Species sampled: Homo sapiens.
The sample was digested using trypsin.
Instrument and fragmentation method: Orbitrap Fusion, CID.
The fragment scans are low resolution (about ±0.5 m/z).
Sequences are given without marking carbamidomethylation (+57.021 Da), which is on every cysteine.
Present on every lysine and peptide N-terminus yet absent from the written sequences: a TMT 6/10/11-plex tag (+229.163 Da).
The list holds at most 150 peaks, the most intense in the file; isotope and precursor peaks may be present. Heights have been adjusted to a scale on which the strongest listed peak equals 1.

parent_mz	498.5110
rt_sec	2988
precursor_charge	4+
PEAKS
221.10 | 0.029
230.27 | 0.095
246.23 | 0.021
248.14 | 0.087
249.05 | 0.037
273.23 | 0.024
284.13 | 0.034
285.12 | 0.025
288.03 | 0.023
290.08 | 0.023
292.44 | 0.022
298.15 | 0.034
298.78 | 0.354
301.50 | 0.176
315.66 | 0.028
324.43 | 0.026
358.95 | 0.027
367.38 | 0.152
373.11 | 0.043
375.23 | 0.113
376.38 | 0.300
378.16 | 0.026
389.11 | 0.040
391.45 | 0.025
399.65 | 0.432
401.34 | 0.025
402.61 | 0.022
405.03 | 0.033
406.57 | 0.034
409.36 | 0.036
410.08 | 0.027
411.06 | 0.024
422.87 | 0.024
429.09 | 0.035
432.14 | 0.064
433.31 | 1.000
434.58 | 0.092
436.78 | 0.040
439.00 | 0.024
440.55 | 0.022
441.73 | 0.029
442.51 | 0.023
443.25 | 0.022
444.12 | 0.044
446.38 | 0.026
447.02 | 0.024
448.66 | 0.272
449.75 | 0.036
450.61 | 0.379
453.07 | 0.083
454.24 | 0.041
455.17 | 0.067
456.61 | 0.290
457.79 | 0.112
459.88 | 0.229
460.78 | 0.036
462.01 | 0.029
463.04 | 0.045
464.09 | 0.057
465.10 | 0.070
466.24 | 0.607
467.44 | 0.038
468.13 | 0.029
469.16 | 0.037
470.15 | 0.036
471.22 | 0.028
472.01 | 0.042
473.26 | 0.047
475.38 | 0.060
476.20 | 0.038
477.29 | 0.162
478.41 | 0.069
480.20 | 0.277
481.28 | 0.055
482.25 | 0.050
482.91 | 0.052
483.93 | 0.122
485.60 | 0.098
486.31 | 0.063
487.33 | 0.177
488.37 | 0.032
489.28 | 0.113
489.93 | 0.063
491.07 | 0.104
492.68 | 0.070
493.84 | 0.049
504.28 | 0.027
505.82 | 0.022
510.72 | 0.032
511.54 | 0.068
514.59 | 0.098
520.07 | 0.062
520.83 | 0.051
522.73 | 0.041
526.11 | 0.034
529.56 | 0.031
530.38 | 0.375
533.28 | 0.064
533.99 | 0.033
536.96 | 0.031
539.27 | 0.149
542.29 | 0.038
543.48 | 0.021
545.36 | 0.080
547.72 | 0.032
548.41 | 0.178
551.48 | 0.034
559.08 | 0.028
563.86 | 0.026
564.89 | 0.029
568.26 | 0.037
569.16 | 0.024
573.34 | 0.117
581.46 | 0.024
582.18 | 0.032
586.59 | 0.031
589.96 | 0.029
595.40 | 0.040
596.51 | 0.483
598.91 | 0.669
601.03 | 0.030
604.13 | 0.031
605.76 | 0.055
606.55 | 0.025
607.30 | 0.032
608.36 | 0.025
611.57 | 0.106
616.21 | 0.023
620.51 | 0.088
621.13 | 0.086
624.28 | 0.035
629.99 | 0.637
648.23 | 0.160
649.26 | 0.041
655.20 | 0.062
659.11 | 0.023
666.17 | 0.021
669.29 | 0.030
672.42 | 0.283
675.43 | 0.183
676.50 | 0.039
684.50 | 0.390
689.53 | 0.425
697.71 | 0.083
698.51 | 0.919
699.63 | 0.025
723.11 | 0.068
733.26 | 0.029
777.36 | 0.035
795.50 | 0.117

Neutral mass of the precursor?
1990.015 Da, from (m/z − 1.00728) × 4.

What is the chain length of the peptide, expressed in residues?
12 residues long.

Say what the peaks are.
m/z 433.31: y2
m/z 698.51: b9++
m/z 598.91: y7++
m/z 629.99: b8++
m/z 466.24: b9+++
m/z 596.51: y3
m/z 399.65: y7+++
m/z 689.53: b9-H2O++
m/z 530.38: y6++
m/z 298.78: y3++
m/z 376.38: y1
m/z 672.42: y8++
m/z 548.41: b7++
m/z 367.38: y4++
m/z 795.50: b5
m/z 621.13: b8-H2O++

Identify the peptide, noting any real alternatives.
1) GYPTFHYYHYGK (99%)

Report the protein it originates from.
Protein disulfide-isomerase A5 (PDIA5, Q14554), residues 472 to 483.